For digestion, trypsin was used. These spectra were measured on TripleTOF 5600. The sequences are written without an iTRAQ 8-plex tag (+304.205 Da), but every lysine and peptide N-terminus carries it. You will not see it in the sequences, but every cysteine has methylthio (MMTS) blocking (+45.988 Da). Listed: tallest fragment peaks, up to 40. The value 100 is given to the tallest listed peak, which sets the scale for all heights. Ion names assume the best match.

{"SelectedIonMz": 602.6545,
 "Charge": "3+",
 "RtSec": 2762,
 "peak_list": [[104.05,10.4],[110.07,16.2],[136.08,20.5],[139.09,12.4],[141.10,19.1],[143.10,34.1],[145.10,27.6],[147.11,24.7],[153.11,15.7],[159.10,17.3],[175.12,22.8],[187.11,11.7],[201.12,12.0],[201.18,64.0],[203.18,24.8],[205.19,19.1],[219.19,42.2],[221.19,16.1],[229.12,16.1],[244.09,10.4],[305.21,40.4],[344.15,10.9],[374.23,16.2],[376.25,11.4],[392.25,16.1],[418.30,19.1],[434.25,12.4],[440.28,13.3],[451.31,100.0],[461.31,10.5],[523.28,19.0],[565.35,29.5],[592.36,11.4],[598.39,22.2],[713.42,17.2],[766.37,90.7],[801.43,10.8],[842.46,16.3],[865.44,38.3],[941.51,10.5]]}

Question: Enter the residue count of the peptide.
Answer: 10 residues in total.

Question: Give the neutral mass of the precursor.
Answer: The calculation (m/z − 1.00728) × 3 returns 1804.942 Da.

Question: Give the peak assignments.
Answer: 451.31 = y1 +K; 598.39 = y2 +F; 713.42 = y3 +D; 842.46 = y4 +E; 941.51 = y5 +V; 392.25 = b1 +S; 523.28 = b2 +M; 766.37 = b4 +QD; 865.44 = b5 +V; 104.05 = immonium M

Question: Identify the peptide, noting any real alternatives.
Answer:
- SMQDVVEDFK - 0.99